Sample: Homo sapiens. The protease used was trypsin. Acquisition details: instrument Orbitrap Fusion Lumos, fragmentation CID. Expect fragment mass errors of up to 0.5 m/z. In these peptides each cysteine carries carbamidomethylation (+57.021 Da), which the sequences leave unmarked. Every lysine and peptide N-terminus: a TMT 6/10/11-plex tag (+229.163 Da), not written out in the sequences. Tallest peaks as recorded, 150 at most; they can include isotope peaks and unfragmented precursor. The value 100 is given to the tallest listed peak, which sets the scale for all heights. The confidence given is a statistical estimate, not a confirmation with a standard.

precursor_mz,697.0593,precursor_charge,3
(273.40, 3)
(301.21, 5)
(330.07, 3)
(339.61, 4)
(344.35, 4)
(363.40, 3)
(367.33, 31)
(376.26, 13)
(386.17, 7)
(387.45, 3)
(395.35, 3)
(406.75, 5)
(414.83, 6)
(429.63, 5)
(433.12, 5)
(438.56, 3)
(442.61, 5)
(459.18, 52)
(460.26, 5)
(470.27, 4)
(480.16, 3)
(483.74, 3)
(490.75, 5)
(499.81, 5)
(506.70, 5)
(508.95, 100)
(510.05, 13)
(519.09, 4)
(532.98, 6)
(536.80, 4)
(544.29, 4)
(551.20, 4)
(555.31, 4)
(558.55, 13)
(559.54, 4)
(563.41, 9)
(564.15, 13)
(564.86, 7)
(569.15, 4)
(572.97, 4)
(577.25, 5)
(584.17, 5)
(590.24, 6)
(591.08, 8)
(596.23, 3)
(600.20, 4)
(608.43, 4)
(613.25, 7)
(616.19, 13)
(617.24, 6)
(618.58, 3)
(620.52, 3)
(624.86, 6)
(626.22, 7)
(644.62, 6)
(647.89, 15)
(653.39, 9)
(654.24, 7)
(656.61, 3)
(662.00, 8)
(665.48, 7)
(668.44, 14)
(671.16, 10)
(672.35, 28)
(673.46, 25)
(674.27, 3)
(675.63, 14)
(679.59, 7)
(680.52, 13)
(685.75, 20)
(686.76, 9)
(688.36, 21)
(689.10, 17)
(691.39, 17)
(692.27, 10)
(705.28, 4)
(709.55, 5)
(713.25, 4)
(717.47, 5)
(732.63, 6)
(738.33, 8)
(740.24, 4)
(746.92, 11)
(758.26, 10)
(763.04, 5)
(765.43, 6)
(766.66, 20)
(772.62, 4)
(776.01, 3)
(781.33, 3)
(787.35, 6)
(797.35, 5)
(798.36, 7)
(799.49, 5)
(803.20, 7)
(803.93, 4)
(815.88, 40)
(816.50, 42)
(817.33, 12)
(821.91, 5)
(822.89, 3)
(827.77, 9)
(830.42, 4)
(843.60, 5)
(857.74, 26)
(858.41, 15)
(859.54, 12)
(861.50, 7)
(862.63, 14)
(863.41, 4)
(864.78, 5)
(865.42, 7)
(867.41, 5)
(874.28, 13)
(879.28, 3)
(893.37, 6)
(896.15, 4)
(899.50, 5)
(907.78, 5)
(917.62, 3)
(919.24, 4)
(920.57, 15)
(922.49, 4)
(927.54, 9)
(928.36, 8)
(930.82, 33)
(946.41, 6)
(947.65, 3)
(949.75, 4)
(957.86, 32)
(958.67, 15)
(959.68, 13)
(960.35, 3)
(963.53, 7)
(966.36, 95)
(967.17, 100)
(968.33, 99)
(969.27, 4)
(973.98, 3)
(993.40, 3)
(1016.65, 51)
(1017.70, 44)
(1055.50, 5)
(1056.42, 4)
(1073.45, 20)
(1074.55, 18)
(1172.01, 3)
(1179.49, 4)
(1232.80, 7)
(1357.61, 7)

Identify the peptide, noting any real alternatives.
NDVNWSQPGEKK - 0.99

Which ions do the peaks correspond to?
y2(2+) (367.33), y1 (376.26), b2 (459.18), y5(2+) (508.95), y7(2+) (616.19), b4 (672.35), parent-H2O(3+) (691.39), y9(2+) (766.66), y10(2+) (815.88), b11(2+) (857.74), b5 (858.41), y3 (862.63), y5 (1016.65), b7 (1073.45)

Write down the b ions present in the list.
b2, b4, b5, b7 and b11.